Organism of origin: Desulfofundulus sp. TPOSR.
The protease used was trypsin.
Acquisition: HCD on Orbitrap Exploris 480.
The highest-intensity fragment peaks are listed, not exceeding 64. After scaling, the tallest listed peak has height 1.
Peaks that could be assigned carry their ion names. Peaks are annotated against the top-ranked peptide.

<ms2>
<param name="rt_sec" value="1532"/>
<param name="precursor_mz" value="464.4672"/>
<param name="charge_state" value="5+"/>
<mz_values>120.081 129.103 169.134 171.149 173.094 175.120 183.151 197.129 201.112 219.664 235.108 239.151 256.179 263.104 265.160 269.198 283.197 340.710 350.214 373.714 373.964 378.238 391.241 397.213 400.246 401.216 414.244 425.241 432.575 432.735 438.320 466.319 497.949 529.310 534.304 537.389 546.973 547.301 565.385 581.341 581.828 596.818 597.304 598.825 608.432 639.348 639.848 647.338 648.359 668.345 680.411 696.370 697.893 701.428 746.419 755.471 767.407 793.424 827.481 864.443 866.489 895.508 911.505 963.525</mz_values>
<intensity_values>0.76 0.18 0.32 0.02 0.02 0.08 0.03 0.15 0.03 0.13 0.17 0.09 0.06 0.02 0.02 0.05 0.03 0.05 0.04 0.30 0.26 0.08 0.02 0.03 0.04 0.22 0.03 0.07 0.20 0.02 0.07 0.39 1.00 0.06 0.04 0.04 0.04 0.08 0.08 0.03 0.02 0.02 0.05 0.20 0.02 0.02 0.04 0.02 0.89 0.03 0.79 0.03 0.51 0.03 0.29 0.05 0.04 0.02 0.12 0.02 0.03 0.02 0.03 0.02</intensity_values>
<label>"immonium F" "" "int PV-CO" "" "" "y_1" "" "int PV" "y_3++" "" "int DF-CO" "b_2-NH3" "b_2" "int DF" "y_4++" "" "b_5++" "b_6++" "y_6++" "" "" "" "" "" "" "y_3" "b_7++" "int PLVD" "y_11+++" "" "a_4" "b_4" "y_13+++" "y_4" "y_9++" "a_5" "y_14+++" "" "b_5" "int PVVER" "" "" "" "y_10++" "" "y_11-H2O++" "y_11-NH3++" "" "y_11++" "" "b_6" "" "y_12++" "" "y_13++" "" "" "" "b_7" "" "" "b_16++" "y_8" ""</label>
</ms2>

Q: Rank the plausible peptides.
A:
#1 VRPLVDFPVVERPDAVKPER - 99%

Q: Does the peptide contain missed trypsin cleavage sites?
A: No.

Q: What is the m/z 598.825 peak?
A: The ion y_10++ accounts for m/z 598.825: the last 10 residues (ERPDAVKPER), charge 2+.